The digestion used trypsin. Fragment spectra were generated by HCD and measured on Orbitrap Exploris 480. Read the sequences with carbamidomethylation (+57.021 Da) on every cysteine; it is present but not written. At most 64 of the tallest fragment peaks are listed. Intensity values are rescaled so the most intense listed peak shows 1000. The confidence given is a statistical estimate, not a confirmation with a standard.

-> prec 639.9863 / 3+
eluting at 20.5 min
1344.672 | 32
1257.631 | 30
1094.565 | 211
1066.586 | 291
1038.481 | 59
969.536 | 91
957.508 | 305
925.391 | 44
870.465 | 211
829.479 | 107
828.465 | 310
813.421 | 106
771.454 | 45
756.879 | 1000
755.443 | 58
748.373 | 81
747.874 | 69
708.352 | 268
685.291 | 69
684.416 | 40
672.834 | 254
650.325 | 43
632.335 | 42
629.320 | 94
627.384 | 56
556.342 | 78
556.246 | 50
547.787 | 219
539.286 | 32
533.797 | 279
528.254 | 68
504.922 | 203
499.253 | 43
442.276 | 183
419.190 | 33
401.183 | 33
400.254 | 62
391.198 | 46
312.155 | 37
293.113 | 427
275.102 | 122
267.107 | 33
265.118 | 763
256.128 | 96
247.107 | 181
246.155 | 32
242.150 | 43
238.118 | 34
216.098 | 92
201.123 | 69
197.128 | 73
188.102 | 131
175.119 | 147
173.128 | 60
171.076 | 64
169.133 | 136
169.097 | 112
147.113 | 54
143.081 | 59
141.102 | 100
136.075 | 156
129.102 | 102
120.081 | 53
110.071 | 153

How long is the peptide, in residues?
A total of 17 residues.

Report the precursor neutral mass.
1916.937 Da = 3 × (m/z − 1.00728).

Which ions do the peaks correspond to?
110.071	imm H
136.075	imm Y
141.102	int PA-CO
169.097	int PA
169.133	int PV-CO
175.119	y1
197.128	int PV
238.118	int PAS-H2O
246.155	y2
256.128	int PAS
265.118	a2
267.107	int HE
275.102	b2-H2O
293.113	b2
419.190	int PASY
442.276	y4
504.922	y14³⁺
547.787	y10²⁺
629.320	y11²⁺
672.834	y12²⁺
684.416	y6
685.291	int PASYHE
708.352	y13²⁺
747.874	y14-H2O²⁺
748.373	y14-NH3²⁺
756.879	y14²⁺
813.421	y15²⁺
828.465	y8
957.508	y9
1094.565	y10
1257.631	y11
1344.672	y12

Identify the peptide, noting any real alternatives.
EYLPASYHEGSKNPVAR (prob. 99%)